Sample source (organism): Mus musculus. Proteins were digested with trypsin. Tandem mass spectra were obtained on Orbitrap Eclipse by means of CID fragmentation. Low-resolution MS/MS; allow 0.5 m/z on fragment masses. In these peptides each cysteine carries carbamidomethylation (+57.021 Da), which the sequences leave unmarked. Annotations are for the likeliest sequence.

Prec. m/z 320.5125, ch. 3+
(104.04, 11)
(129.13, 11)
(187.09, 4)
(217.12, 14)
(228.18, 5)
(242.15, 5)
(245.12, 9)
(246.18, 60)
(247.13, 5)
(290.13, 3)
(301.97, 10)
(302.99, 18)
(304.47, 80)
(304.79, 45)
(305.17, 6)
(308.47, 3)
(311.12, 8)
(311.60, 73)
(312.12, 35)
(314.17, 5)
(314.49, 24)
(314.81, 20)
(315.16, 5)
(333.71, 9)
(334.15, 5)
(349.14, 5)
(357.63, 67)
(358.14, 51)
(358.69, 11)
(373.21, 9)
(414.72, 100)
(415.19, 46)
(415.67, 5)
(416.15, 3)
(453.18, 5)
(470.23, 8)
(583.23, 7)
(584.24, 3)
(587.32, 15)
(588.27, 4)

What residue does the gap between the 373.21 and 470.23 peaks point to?
The step is 97.02; proline (P) has residue mass 97.05 and matches it.

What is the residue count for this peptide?
Residues: 8.

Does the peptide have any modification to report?
None.

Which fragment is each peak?
y_2 (246.18), y_5 (587.32), y_7++ (414.72), b_2 (245.12), b_3 (373.21), b_3++ (187.09), b_4 (470.23), b_6++ (357.63), y_1-H2O (129.13), y_2-H2O (228.18), a_2 (217.12), prec-H2O+++ (314.49), Imm-M (104.04), y_5 13C (588.27)

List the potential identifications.
1. MIKPEDVK (prob. 0.99)

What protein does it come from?
Recoverin (Rcvrn, P34057), residues 132 to 139.

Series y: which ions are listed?
y2, y5 and y7.

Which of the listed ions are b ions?
b2, b3, b4 and b6.